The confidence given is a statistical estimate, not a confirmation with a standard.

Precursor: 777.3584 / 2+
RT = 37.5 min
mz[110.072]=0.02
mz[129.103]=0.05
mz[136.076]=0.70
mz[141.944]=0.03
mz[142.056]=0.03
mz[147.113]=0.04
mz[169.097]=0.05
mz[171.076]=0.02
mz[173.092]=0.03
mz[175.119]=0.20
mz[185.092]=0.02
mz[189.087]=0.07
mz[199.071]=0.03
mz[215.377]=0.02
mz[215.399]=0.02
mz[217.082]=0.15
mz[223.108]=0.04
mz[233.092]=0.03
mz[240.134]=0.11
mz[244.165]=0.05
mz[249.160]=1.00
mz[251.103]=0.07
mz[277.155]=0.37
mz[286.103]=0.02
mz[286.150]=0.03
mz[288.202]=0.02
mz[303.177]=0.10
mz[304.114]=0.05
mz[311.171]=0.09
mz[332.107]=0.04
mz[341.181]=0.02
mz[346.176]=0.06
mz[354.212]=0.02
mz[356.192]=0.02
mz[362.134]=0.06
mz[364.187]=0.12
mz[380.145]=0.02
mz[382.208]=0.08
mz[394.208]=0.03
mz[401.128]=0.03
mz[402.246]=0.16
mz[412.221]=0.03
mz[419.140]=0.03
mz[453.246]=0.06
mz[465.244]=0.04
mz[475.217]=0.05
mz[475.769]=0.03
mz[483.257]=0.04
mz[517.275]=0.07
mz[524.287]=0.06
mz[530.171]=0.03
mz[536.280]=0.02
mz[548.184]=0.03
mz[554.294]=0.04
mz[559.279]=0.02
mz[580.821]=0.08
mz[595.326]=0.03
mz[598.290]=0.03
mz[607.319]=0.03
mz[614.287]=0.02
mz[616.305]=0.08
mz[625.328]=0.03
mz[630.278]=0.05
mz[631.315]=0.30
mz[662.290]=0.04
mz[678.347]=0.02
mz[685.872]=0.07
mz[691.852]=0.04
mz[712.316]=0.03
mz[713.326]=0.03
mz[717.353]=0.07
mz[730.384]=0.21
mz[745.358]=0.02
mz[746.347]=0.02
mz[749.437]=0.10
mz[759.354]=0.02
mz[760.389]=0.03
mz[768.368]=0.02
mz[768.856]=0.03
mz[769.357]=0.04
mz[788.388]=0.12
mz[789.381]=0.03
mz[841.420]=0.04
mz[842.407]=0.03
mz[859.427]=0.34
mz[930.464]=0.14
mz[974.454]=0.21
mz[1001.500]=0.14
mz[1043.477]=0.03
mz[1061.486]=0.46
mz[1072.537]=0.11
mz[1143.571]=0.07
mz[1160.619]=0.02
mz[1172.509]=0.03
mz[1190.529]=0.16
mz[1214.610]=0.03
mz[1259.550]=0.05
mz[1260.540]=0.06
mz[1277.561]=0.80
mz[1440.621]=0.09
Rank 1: IYSESDEVNDVQR
Assignment confidence: very high, 99%
Alternative assignments: -
Mods: none; Calculated mass: 1552.7005 Da; Backbone bonds with an ion: 12 of 12; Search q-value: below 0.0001; From protein: Magnesium-protoporphyrin IX methyltransferase, putative chloroplast (PPMT, D7FQ20); Species: Ectocarpus siliculosus; Residues the ladder does not order: none
Fragment ions: 175.119 (y1), 303.177 (y2), 402.246 (y3), 517.275 (y4), 631.315 (y5), 730.384 (y6), 859.427 (y7), 974.454 (y8), 1061.486 (y9), 1190.529 (y10), 1277.561 (y11), 1440.621 (y12), 277.155 (b2), 364.187 (b3), 286.150 (y2-NH3), 614.287 (y5-NH3), 841.420 (y7-H2O), 842.407 (y7-NH3), 1043.477 (y9-H2O), 1172.509 (y10-H2O), 1259.550 (y11-H2O), 1260.540 (y11-NH3), 630.278 (y11-H2O 2+), 346.176 (b3-H2O), 475.217 (b4-H2O), 249.160 (a2), 189.087 (SE-CO internal), 199.071 (SE-H2O internal), 217.082 (SE internal), 223.108 (YS-CO internal), 233.092 (YS-H2O internal), 251.103 (YS internal), 286.103 (SES-H2O internal), 304.114 (SES internal), 332.107 (ESD internal), 362.134 (YSE-H2O internal), 380.145 (YSE internal), 419.140 (SESD internal), 136.076 (Imm-Y)

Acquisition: The biological source of the sample is Ectocarpus siliculosus. Sample details: strain: Ec32; material: histones from isolated nuclei; extract: acid-extracted histones, SDS-PAGE gel band, protease digest. enzyme=trypsin. The instrument in this experiment was Q Exactive HF-X; ions were fragmented by HCD.